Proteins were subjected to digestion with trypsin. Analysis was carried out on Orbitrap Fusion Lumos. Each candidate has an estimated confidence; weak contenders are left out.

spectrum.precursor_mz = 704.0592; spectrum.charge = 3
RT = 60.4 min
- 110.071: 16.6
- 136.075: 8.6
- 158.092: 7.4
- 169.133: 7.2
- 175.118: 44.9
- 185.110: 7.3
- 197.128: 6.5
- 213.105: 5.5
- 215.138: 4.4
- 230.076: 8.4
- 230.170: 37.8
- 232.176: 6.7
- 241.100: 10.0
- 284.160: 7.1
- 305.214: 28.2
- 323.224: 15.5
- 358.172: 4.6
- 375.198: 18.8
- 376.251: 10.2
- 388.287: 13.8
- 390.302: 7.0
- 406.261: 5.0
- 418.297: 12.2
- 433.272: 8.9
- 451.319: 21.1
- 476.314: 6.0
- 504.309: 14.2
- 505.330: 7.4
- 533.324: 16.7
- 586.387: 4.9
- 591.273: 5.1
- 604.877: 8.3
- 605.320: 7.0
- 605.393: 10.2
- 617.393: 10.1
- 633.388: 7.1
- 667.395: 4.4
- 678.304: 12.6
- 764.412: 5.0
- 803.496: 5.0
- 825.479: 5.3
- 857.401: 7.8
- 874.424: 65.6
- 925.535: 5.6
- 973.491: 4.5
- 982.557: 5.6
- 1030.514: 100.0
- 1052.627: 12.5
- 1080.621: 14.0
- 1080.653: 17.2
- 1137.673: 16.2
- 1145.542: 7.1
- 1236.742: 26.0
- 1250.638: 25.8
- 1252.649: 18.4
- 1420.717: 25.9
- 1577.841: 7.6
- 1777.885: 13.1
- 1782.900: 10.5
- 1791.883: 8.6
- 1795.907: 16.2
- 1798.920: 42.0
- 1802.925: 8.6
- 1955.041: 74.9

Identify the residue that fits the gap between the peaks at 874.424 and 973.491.
Measured gap 99.067 versus residue mass 99.068: a match to valine (V).

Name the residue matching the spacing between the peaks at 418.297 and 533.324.
Gap of 115.027 observed, consistent with residue mass 115.027 for aspartate (D).

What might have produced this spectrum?
* [+304.2071]-LDK[+304.2071]DGVPVSSEAER: very strong

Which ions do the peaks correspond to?
y1-NH3 = 158.09; y1 = 175.12; PVS internal = 284.16; tag ion = 305.21; y3-NH3 = 358.17; y3 = 375.20; a1 = 390.30; b1 = 418.30; a2 = 505.33; b2 = 533.32; y5 = 591.27; b7++ = 667.40; y6 = 678.30; y8-NH3 = 857.40; y8 = 874.42; y9 = 973.49; y10 = 1030.51; b4 = 1080.65; b5 = 1137.67; y11 = 1145.54; b6 = 1236.74; y12 = 1577.84